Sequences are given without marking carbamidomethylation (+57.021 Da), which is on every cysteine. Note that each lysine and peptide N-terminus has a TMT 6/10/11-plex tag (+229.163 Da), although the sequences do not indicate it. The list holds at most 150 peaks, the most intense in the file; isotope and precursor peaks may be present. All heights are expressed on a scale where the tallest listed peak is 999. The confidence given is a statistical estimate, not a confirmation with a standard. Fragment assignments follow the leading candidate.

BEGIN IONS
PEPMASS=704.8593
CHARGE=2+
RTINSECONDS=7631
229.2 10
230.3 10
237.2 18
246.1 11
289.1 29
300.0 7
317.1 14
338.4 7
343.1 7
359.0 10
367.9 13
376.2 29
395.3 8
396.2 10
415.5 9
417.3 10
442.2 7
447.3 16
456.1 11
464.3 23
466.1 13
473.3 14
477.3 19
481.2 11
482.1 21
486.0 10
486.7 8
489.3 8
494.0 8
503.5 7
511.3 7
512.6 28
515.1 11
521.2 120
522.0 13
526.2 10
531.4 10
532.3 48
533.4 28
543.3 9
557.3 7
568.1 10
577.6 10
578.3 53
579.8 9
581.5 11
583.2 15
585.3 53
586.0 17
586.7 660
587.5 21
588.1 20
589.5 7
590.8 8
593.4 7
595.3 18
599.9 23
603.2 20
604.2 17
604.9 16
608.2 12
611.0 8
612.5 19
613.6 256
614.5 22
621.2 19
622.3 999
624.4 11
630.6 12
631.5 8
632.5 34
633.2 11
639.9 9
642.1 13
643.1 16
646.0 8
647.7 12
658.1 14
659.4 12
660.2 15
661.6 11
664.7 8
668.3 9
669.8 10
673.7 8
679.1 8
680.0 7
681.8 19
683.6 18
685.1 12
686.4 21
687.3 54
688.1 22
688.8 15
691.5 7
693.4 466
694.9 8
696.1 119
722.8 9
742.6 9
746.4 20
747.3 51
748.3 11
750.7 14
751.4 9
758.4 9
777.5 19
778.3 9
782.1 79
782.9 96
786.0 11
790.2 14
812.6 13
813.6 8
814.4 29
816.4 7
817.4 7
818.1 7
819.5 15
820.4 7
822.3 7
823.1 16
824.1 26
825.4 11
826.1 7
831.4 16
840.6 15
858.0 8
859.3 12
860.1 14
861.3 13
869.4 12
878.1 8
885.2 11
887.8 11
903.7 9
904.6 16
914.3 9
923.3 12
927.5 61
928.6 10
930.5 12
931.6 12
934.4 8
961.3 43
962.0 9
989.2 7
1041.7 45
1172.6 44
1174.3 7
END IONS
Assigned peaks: 696.1 parent-H2O^2, 927.5 b7, 585.3 b4, 578.3 y5-NH3, 1041.7 b8, 1172.6 b9, 814.4 b6, 464.3 y4-H2O, 482.1 y4, 928.6 b7 isotope
Peptide call: ANAVDNLNMAF
Posterior probability: 80%

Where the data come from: The sample was obtained from Paratrimastix pyriformis. Sample details: material: cells; tmt channels: differential centrifugation subcellular fractions (LOPIT). Enzyme: trypsin. The peptide ions were fragmented by CID; the mass spectrometer was Orbitrap Fusion. Fragment m/z values are accurate only to about 0.5.